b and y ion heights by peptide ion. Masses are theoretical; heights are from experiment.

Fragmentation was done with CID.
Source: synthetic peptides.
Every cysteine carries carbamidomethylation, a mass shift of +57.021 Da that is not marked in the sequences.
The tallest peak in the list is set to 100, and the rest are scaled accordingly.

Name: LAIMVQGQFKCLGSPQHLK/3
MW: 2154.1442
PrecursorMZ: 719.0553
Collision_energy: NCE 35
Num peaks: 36
260.197 3 y2
298.213 13 b3
311.687 4 y5^2
355.203 2 y6^2
383.714 2 y7^2
397.256 4 y3
429.253 6 b4
440.256 3 y8^2
520.271 6 y9^2
525.314 2 y4
528.321 10 b5
584.319 10 y10^2
622.367 21 y5
638.831 10 b11^2
656.380 10 b6
657.853 76 y11^2
695.373 8 b12^2
709.399 19 y6
750.393 44 y13^2
766.421 43 y7
767.399 19 b14^2
814.422 53 y14^2
815.926 19 b15^2
841.460 5 b8
863.956 87 y15^2
879.505 11 y8
929.477 100 y16^2
948.485 11 b17^2
986.019 68 y17^2
988.528 6 b9
1005.027 18 b18^2
1021.537 18 y18^2
1039.535 8 y9
1116.623 3 b10
1167.630 1 y10
1276.654 2 b11

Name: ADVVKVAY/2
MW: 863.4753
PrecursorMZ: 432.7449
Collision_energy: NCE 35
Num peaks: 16
182.081 65 y1
187.071 30 b2
253.118 9 y2
286.140 39 b3
339.713 52 y6^2
342.208 39 b7^2
352.187 7 y3
385.208 19 b4
397.226 4 y7^2
480.282 56 y4
513.303 5 b5
579.350 100 y5
612.372 8 b6
678.419 74 y6
683.409 83 b7
793.445 4 y7

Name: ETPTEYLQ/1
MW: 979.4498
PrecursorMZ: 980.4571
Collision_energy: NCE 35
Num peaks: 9
328.150 4 b3
423.224 6 y3
429.198 1 b4
552.266 4 y4
558.241 4 b5
653.314 1 y5
721.304 26 b6
750.367 100 y6
834.388 79 b7

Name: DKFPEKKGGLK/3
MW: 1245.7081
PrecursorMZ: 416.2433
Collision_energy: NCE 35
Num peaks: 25
130.602 12 y2^2
147.113 14 y1
159.113 3 y3^2
187.624 3 y4^2
244.129 12 b2
251.671 9 y5^2
260.197 5 y2
315.719 61 y6^2
317.218 3 y3
373.198 27 b6^2
374.240 39 y4
380.240 48 y7^2
391.198 33 b3
428.766 41 y8^2
437.245 12 b7^2
465.756 6 b8^2
488.250 15 b4
494.267 23 b9^2
502.335 100 y5
550.809 39 b10^2
566.348 12 y10^2
617.293 23 b5
630.430 9 y6
745.388 3 b6
759.472 3 y7

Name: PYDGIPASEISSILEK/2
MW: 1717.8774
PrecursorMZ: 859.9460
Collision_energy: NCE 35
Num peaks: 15
261.123 1 b2
376.150 16 b3
433.172 8 b4
546.256 23 b5
587.322 2 y11^2
676.388 2 y6
714.346 1 b7
789.472 1 y7
918.514 1 y8
1005.546 3 y9
1043.504 1 b10
1076.583 1 y10
1173.636 100 y11
1343.742 2 y13
1458.769 3 y14

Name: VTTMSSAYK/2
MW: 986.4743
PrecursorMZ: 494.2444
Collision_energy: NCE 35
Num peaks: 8
201.123 25 b2
394.186 8 y7^2
468.245 4 y4
555.277 12 y5
686.318 12 y6
787.365 100 y7
841.376 8 b8
888.413 8 y8

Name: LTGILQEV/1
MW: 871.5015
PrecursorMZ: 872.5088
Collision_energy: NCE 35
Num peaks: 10
272.160 3 b3
375.187 7 y3
385.245 18 b4
488.271 19 y4
498.329 23 b5
601.356 6 y5
626.387 30 b6
658.377 6 y6
755.430 100 b7
759.425 4 y7

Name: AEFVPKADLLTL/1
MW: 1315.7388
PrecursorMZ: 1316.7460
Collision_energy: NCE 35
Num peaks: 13
447.224 2 b4
544.277 1 b5
672.372 2 b6
743.409 11 b7
773.477 2 y7
858.436 24 b8
870.529 100 y8
969.598 6 y9
971.520 23 b9
1084.604 44 b10
1116.666 21 y10
1185.651 45 b11
1245.709 1 y11

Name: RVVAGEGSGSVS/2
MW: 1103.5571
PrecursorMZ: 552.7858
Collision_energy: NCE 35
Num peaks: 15
205.118 7 y2
355.245 21 b3
407.214 3 b9^2
426.282 14 b4
450.730 24 b10^2
483.304 17 b5
493.225 14 y6
500.265 100 b11^2
612.346 17 b6
669.368 3 b7
679.289 10 y8
750.326 21 y9
756.400 10 b8
813.421 10 b9
900.453 41 b10

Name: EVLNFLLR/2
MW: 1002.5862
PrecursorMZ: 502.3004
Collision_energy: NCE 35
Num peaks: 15
175.119 38 y1
229.118 17 b2
288.203 94 y2
331.703 3 y5^2
342.202 5 b3
388.245 70 y6^2
401.287 100 y3
437.779 46 y7^2
456.245 5 b4
548.355 91 y4
603.314 5 b5
662.398 64 y5
716.398 4 b6
775.482 47 y6
829.482 5 b7

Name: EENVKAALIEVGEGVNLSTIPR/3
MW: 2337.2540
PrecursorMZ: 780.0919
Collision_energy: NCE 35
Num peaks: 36
272.172 41 y2
343.713 1 y6^2
385.256 19 y3
472.204 2 b4
484.774 1 b9^2
486.303 24 y4
549.295 2 b10^2
571.812 2 y11^2
573.336 27 y5
598.830 2 b11^2
621.346 4 y12^2
627.340 4 b12^2
685.867 3 y13^2
686.420 8 y6
691.862 6 b13^2
720.372 7 b14^2
742.373 4 b7
769.907 10 b15^2
798.951 3 y15^2
800.462 17 y7
826.928 7 b16^2
855.457 5 b8
869.989 2 y17^2
883.470 32 b17^2
899.531 5 y8
926.986 27 b18^2
956.552 9 y9
968.541 29 b9
977.510 32 b19^2
1034.052 100 b20^2
1082.578 3 b21^2
1085.595 3 y10
1097.584 5 b10
1142.616 3 y11
1196.652 4 b11
1253.674 1 b12

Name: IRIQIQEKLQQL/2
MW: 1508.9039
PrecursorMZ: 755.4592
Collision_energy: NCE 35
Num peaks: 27
260.160 7 y2
270.192 7 b2
376.742 2 b6^2
383.277 3 b3
388.219 5 y3
441.264 2 b7^2
443.753 3 y7^2
500.295 6 y8^2
501.303 5 y4
505.311 7 b8^2
511.335 30 b4
561.853 15 b9^2
564.325 6 y9^2
620.867 6 y10^2
624.419 85 b5
625.883 29 b10^2
629.398 29 y5
689.912 55 b11^2
698.917 47 y11^2
881.520 100 b7
886.499 12 y7
999.583 16 y8
1009.615 62 b8
1122.699 58 b9
1127.642 6 y9
1240.726 9 y10
1250.758 28 b10

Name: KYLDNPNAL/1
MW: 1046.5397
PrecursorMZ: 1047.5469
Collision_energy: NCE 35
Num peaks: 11
405.250 9 b3
414.235 23 y4
520.277 32 b4
528.278 35 y5
634.320 31 b5
643.305 5 y6
731.372 8 b6
756.389 13 y7
845.415 28 b7
916.452 100 b8
919.452 25 y8